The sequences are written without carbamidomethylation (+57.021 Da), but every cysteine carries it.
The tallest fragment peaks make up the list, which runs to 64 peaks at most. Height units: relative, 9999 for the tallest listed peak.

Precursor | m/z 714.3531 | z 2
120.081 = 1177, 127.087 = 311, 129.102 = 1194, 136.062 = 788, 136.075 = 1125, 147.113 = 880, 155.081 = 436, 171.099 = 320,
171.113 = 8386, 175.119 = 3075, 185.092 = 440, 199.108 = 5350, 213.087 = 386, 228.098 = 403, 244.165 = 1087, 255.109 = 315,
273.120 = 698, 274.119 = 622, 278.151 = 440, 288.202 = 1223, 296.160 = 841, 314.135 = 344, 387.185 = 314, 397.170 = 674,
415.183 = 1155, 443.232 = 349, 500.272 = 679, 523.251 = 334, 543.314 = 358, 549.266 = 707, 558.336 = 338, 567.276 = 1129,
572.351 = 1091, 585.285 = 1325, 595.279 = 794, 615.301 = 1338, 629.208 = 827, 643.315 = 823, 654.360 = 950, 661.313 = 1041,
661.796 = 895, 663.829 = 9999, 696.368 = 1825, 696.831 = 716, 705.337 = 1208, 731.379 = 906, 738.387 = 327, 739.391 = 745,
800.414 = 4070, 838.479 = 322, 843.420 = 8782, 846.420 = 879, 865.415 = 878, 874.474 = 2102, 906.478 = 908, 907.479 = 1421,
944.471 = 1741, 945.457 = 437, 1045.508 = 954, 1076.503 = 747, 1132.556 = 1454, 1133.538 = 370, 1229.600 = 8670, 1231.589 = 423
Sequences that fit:
- TPPSTTPPAQESSK 99%
Modifications: none
Chemical formula: C60H98N16O24
Calculated mass: 1426.6940 Da
Error: -1.6 ppm
Ion assignments: y1-H2O+ at 129.102, y1+ at 147.113, a2+ at 171.113, internal-PS at 185.092, b2+ at 199.108, b3-H2O+ at 278.151, b3+ at 296.160, internal-PSTT at 387.185, internal-PPAQE at 523.251, b6-H2O+ at 567.276, b6+ at 585.285, y12++ at 615.301, y13++ at 663.829, y8+ at 843.420, y9+ at 944.471, y10+ at 1045.508, y11+ at 1132.556, y12+ at 1229.600

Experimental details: The sample: organism: Synechococcus; treatment: cyanophage infection. The protein sample was treated with trypsin for digestion. Spectra were acquired by HCD fragmentation; the instrument was Q Exactive.